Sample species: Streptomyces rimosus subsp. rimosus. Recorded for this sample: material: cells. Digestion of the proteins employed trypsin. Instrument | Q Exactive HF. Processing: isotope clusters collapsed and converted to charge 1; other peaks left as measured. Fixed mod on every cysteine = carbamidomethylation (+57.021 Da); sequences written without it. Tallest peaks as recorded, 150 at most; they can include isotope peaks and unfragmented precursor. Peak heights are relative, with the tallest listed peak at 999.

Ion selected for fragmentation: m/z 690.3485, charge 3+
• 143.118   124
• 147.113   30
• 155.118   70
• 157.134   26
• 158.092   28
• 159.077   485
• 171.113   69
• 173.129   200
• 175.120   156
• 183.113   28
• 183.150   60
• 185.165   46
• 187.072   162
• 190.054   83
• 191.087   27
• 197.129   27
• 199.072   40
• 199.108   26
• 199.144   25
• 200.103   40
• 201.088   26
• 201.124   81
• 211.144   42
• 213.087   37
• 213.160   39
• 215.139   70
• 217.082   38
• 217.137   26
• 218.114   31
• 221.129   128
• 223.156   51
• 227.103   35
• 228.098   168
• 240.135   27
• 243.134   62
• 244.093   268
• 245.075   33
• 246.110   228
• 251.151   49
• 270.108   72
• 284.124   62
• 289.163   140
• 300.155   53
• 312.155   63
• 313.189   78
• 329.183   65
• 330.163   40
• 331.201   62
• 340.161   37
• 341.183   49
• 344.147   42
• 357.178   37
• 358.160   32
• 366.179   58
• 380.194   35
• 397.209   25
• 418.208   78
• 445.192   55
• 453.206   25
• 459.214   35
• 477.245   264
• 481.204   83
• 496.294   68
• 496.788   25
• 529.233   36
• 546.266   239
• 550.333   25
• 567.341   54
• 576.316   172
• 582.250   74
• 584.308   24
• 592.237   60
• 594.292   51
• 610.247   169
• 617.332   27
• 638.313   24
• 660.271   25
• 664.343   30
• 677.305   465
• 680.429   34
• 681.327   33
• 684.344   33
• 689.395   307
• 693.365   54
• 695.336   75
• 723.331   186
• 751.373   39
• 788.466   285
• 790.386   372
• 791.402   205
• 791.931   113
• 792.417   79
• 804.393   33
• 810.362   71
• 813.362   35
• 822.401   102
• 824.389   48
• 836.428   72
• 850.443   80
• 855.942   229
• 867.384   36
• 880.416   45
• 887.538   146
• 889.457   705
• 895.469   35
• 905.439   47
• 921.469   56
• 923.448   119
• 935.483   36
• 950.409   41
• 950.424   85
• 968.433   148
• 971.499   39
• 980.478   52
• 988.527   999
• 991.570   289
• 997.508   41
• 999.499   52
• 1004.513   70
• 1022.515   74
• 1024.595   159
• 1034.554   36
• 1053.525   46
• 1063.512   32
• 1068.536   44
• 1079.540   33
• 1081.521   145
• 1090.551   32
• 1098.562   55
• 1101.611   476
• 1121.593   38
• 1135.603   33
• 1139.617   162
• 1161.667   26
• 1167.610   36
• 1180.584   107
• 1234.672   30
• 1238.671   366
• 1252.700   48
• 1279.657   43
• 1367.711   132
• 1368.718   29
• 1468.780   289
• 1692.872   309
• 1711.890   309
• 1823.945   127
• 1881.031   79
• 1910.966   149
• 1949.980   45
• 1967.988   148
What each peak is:
  175.120 y1 +R
  289.163 y2 +N
  418.208 y3 +E
  546.266 y4 +Q
  677.305 y5 +M
  790.386 y6 +L
  889.457 y7 +V
  988.527 y8 +V
  1101.611 y9 +I
  1238.671 y10 +H
  1367.711 y11 +E
  791.402 y13++ +DV
  1823.945 y15 +IE
  1910.966 y16 +S
  1967.988 y17 +G
  159.077 b2 +TG
  246.110 b3 +S
  968.433 b9
  1081.521 b10 +I
  1180.584 b11 +V
  1279.657 b12 +V
  158.092 y1-NH3
  529.233 y4-NH3
  971.499 y8-NH3
  1949.980 y17-H2O
  228.098 b3-H2O
  341.183 b4-H2O
  813.362 b8-H2O
  950.424 b9-H2O
  1063.512 b10-H2O
  218.114 a3
  1053.525 a10
  684.344 parent-H2O+++
  173.129 internal SI-CO
  183.113 internal SI-H2O
  185.165 internal IV-CO
  199.144 internal VV
  201.124 internal SI
  213.160 internal IV
  215.139 internal IE-CO
  217.082 internal ED-CO
  223.156 internal HI-CO
  243.134 internal IE
  244.093 internal EN
  245.075 internal ED
  251.151 internal HI
  344.147 internal EDV
  358.160 internal IED
  366.179 internal VEH
  380.194 internal EHI
  445.192 internal SIED
  481.204 internal DVEH
  1368.718 y11 isotope
Call: TGSIEDVEHIVVLMQENR, very strong, 99%
PTMs: none; Chemical formula: C87H145N25O31S; Error: -1.1 ppm; Matched intensity: 51%; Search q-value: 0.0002; Source protein: phospholipase C (plcN1, A0ABY3YUT3); Residues: 38-55; Residues whose order the peaks leave open: I4-E5, D6-V7